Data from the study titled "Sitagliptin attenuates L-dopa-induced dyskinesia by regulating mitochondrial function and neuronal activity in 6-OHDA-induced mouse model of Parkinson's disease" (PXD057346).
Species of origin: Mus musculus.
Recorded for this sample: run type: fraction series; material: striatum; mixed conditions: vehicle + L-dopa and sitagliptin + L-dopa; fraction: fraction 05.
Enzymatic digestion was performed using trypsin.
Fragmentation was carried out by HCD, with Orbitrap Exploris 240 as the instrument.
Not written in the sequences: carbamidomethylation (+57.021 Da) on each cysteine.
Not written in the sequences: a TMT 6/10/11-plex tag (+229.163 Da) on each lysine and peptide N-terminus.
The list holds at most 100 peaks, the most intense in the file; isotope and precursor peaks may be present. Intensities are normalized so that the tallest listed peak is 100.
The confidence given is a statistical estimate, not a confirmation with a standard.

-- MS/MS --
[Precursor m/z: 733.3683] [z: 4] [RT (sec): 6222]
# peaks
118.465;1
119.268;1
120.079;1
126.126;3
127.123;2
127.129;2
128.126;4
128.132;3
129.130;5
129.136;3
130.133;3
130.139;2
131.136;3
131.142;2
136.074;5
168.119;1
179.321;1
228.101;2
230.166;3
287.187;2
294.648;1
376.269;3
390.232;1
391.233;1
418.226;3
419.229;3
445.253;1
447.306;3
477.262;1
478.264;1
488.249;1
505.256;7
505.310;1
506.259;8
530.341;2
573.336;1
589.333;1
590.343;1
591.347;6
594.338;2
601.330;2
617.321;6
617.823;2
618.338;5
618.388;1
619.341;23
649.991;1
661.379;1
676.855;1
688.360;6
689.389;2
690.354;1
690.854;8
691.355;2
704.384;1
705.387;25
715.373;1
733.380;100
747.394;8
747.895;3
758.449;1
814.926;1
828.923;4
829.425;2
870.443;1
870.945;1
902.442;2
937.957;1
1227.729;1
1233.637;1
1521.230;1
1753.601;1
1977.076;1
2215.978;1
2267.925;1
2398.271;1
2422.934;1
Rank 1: CKLEEDFLYM(ox)AYADIM(ox)AK (0.99)
Calculated monoisotopic mass: 2929.4884 Da; Error: -15.1 ppm; Share of listed intensity explained: 29%; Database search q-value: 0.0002; Protein: Ryanodine receptor 2 (Ryr2, E9Q401); Protein positions: 3679-3696; Protein's organism: Mus musculus
Marked peaks: 120.079 = immonium F, 126.126 = reporter ion, 127.123 = reporter ion, 127.129 = reporter ion, 128.126 = reporter ion, 128.132 = reporter ion, 129.130 = reporter ion, 129.136 = reporter ion, 130.133 = reporter ion, 130.139 = reporter ion, 131.136 = reporter ion, 131.142 = reporter ion, 136.074 = immonium Y, 230.166 = intact tag, 376.269 = y1, 447.306 = y2, 530.341 = y3-CH4SO, 594.338 = y3, 617.321 = b6(2+), 617.823 = b6(2+) M+1, 690.854 = b7(2+), 691.355 = b7(2+) M+1, 747.394 = b8(2+), 747.895 = b8(2+) M+1, 758.449 = y5-CH4SO, 828.923 = b9(2+), 829.425 = b9(2+) M+1, 902.442 = b10(2+), 937.957 = b11(2+), 1233.637 = b6